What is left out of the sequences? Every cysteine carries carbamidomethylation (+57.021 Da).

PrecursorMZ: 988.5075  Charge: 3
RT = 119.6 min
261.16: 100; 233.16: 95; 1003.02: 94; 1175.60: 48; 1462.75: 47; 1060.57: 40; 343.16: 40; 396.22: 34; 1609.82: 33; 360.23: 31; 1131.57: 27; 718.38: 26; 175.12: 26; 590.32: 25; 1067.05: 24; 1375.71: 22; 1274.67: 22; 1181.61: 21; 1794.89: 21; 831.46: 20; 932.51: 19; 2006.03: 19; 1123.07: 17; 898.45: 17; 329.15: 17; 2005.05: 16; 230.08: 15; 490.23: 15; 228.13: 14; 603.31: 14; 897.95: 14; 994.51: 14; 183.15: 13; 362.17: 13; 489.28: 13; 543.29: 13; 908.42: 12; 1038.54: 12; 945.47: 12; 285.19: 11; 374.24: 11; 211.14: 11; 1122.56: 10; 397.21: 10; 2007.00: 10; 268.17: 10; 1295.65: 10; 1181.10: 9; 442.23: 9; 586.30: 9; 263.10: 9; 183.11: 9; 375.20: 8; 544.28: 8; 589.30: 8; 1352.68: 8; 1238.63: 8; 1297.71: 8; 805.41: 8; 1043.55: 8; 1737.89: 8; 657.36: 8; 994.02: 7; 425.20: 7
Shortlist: {"LFLNDVEGAPLGQFSTVDQTLQTEGKR": "99%"}
Calculated monoisotopic mass: 2962.5036 Da | Error: -1.0 ppm | Share of listed intensity explained: 86% | Bonds covered: 23 of 26 | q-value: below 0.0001 | Protein match: Phosphodiester glycosidase domain-containing protein (SPO3836, Q5LLT5) | Location: 46-72
Peak annotations:
m/z 175.12: y1
m/z 183.15: internal PL-CO
m/z 211.14: internal PL
m/z 228.13: internal LN
m/z 230.08: internal ND
m/z 233.16: a2
m/z 261.16: b2
m/z 268.17: internal PLG
m/z 329.15: internal NDV
m/z 343.16: internal LND
m/z 360.23: y3
m/z 374.24: b3
m/z 375.20: internal FLN
m/z 396.22: internal PLGQ
m/z 442.23: internal LNDV
m/z 489.28: y4
m/z 543.29: internal PLGQF
m/z 590.32: y5
m/z 603.31: b5
m/z 718.38: y6
m/z 805.41: y14++
m/z 831.46: y7
m/z 897.95: y16++
m/z 898.45: y16++ isotope
m/z 932.51: y8
m/z 994.02: y18-H2O++
m/z 994.51: y18-NH3++
m/z 1003.02: y18++
m/z 1038.54: y19++
m/z 1043.55: y9-NH3
m/z 1060.57: y9
m/z 1067.05: y20++
m/z 1122.56: y21-H2O++
m/z 1123.07: y21-NH3++
m/z 1131.57: y21++
m/z 1175.60: y10
m/z 1181.10: y22++
m/z 1181.61: y22++ isotope
m/z 1238.63: y23++
m/z 1274.67: y11
m/z 1295.65: y24++
m/z 1375.71: y12
m/z 1462.75: y13
m/z 1609.82: y14
m/z 1737.89: y15
m/z 1794.89: y16
m/z 2005.05: y18

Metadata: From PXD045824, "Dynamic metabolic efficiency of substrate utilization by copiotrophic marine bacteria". The study covers Alteromonas macleodii and Ruegeria pomeroyi DSS-3. Conditions of this sample: strain: DSS-3; material: cells; medium: acetate. Enzyme used for proteolysis: trypsin. The mass spectrometer was Orbitrap Fusion.